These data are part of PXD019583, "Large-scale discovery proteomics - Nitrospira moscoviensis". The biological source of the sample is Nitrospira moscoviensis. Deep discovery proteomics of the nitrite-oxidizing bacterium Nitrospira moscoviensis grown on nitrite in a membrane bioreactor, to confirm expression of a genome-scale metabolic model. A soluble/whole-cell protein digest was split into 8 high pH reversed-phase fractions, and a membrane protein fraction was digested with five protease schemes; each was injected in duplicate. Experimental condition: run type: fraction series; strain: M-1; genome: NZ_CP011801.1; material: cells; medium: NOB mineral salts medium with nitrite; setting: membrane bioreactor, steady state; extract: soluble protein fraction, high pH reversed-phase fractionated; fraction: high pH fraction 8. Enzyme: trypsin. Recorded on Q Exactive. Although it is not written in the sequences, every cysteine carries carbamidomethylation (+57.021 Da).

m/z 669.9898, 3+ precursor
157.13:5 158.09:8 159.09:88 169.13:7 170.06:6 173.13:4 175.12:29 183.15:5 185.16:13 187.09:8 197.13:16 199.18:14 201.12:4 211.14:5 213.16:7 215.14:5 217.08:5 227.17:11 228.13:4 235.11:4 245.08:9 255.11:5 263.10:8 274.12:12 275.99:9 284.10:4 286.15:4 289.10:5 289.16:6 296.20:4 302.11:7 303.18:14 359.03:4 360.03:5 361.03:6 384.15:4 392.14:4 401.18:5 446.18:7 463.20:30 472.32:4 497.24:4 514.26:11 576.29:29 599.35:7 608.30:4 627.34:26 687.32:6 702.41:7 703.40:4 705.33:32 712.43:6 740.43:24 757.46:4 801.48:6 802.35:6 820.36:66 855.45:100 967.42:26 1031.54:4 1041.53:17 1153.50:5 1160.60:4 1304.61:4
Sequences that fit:
- DREILLDWFDELCGAR, probability 0.99
Backbone bonds with an ion: 11 of 15
Source protein: NADH-quinone oxidoreductase subunit D (nuoD, A0A0K2G6W7)
Location: 157-172
Neutral mass: 2006.948 Da
Matched peaks:
y1-NH3: 158.09
imm W: 159.09
y1: 175.12
internal IL-CO: 199.18
internal DE-CO: 217.08
internal IL: 227.17
internal FD-CO: 235.11
internal DE: 245.08
b2-NH3: 255.11
internal FD: 263.10
internal DW-CO: 274.12
y3-NH3: 286.15
internal CGA: 289.10
internal DW: 302.11
y3: 303.18
b3-NH3: 384.15
internal FDE: 392.14
b3: 401.18
y4-NH3: 446.18
y4: 463.20
b4-NH3: 497.24
y5: 576.29
a5: 599.35
b5: 627.34
y6-H2O: 687.32
y6: 705.33
a6: 712.43
b6: 740.43
y7-H2O: 802.35
y7: 820.36
b7: 855.45
y8: 967.42
b8: 1041.53
y9: 1153.50